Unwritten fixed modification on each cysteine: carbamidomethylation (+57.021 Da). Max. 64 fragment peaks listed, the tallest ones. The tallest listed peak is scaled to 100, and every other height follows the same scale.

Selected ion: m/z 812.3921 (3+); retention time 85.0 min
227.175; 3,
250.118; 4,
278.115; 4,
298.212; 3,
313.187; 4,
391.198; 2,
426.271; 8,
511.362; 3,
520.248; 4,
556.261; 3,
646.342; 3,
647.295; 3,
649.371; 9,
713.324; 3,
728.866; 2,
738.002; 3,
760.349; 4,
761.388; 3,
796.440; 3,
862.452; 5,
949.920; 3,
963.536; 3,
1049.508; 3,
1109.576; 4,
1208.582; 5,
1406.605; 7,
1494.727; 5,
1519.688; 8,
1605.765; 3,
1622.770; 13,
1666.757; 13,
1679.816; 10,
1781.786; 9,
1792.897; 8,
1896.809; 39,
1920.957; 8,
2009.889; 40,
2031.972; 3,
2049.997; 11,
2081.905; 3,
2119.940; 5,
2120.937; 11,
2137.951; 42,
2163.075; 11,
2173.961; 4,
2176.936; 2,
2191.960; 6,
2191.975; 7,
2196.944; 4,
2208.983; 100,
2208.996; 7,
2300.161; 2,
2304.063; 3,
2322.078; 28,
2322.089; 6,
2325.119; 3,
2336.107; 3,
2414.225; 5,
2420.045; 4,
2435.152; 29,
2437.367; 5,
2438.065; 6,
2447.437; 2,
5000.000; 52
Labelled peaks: y4 (646.342), y10 (1406.605), y11 +I (1519.688), y11(2+) (760.349), y12 +F (1666.757), y13 +D (1781.786), y14 +D (1896.809), y15 +L (2009.889), y16 +Q (2137.951), y16(3+) (713.324), y17 +A (2208.983), y18 +L (2322.078), b2 +IL (227.175), b3 +A (298.212), b4 +Q (426.271), y16-H2O (2119.940), y16-NH3 (2120.937), y17-NH3 (2191.960), y18-H2O (2304.063), precursor (2435.152), LAQ internal (313.187)
Peptide candidates:
  ILAQLDDFINQCWGDREWR - 0.99
PTMs: only the fixed ones; Molecular formula: C108H159N31O32S; Precursor error: +2.3 ppm; Backbone bonds with an ion: 10 of 18; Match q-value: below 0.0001

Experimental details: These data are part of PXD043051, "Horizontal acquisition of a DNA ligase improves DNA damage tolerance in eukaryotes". The analysed material came from Adineta vaga. Sample details: material: whole animal soluble protein extract. Protease for the digest: trypsin. The data come from timsTOF Pro.